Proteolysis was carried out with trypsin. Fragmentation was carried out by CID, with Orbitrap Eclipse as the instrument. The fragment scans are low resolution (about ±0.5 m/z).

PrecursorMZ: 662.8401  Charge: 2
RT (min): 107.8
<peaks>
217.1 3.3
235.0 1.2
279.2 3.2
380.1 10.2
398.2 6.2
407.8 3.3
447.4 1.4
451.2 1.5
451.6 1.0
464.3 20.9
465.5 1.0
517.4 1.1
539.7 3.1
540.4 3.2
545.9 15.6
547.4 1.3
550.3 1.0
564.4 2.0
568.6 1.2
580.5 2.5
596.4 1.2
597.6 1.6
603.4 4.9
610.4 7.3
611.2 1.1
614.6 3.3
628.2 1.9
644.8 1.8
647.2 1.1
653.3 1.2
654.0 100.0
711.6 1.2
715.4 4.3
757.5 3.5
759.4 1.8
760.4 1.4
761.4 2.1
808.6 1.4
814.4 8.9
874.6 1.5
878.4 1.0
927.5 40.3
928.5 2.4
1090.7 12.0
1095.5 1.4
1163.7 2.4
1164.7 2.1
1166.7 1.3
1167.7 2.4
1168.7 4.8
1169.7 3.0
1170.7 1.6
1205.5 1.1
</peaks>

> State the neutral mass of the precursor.
1323.666 Da, which is the difference m/z − 1.00728 multiplied by 2.

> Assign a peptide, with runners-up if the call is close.
[TMTpro]-AAYFGIYDT 0.99

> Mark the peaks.
- 217.1: y(2)-H2O
- 380.1: y(3)-H2O
- 398.2: y(3)
- 610.4: b(3)
- 611.2: b(3) M+1
- 654.0: prec-H2O++
- 715.4: y(6)
- 757.5: b(4)
- 814.4: b(5)
- 927.5: b(6)
- 928.5: b(6) M+1
- 1090.7: b(7)

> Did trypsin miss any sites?
None were missed.